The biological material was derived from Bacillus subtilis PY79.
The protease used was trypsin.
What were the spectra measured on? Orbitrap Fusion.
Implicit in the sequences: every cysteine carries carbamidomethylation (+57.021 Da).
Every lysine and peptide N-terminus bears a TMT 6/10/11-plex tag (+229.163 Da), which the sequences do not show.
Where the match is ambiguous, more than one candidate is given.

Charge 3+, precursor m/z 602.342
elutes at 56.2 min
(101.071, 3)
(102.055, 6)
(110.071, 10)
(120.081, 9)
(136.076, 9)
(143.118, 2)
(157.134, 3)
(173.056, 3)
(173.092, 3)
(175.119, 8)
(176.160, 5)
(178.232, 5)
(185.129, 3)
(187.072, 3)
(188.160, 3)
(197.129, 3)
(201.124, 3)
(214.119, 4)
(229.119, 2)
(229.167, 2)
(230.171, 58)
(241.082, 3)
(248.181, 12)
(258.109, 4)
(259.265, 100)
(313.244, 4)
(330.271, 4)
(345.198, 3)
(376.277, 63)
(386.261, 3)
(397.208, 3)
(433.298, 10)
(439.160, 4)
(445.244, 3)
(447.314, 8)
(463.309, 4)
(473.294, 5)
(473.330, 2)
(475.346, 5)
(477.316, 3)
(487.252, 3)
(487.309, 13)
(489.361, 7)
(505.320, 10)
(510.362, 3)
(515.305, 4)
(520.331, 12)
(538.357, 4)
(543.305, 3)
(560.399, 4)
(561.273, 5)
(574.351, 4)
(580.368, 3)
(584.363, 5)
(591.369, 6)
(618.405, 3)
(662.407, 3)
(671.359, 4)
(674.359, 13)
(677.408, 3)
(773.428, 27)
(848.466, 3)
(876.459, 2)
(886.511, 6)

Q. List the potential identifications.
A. {"N(deam)TDLVIAGEAAGSK": "99%"}

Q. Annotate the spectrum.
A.
| m/z | ion |
|---|---|
| 376.28 | y1 |
| 230.17 | tag ion |
| 773.43 | b5 |
| 674.36 | b4 |
| 520.33 | y3 |
| 102.06 | imm. E |
| 886.51 | b6 |
| 591.37 | y4 |
| 561.27 | b3 |
| 463.31 | y2 |
| 258.11 | AGE internal |
| 662.41 | y5 |
| 345.20 | b1 |
| 848.47 | y7 |

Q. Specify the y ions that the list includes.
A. y1, y2, y3, y4, y5 and y7.